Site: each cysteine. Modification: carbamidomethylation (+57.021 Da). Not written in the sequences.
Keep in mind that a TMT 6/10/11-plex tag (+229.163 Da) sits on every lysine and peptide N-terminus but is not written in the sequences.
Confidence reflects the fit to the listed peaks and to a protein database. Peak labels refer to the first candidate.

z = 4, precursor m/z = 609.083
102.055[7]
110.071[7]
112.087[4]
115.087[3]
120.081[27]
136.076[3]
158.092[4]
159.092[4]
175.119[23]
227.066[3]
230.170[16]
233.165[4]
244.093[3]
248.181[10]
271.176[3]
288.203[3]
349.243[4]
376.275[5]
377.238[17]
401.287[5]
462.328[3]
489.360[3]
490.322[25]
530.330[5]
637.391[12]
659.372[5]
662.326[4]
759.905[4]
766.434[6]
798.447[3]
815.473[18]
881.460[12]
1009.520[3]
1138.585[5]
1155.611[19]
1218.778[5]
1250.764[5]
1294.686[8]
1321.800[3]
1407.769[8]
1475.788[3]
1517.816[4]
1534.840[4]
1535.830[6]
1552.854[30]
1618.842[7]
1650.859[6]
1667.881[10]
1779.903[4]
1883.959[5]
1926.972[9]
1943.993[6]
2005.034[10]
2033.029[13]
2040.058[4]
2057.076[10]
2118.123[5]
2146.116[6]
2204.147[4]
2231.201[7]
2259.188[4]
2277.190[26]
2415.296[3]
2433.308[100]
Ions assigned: 175.119 [y1 +R] | 288.203 [y2 +L] | 401.287 [y3 +L] | 530.330 [y4 +E] | 659.372 [y5 +E] | 815.473 [y6 +R] | 1155.611 [y9 +PQD] | 1552.854 [y12 +QIR] | 1667.881 [y13 +D] | 1943.993 [y15 +FE] | 2057.076 [y16 +I] | 377.238 [b1 +F] | 490.322 [b2 +I] | 637.391 [b3 +F] | 766.434 [b4 +E] | 881.460 [b5 +D] | 1009.520 [b6 +Q] | 1618.842 [b11] | 2033.029 [b14 +REE] | 2146.116 [b15 +L] | 2259.188 [b16 +L] | 158.092 [y1-NH3] | 271.176 [y2-NH3] | 798.447 [y6-NH3] | 1138.585 [y9-NH3] | 1294.686 [y10-NH3] | 1407.769 [y11-NH3] | 1534.840 [y12-H2O] | 1535.830 [y12-NH3] | 1650.859 [y13-NH3] | 1779.903 [y14-NH3] | 1926.972 [y15-NH3] | 2040.058 [y16-NH3] | 349.243 [a1] | 462.328 [a2] | 2005.034 [a14] | 2118.123 [a15] | 2231.201 [a16] | 2433.308 [parent] | 244.093 [internal-DQ] | 102.055 [immonium E] | 112.087 [immonium R-NH3] | 120.081 [immonium F] | 230.170 [cleaved tag]
Leading candidate: FIFEDQIRPQDREELLR
Match probability: 99%
Monoisotopic mass: 2432.3015 Da | Explained intensity: 82% | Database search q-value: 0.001 | Protein: Band 3 anion transport protein (SLC4A1, P02730) | Protein positions: 139-155 | Taxon: Homo sapiens

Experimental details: The sample was obtained from Homo sapiens. Experimental condition: material: esophageal biopsy; multiplexed: Barrett's esophagus, paired adjacent normal and non-Barrett's control biopsies. Digest: trypsin. Spectrometer: Q Exactive HF-X. Fragments with a clear isotope pattern were recalculated as singly charged ions.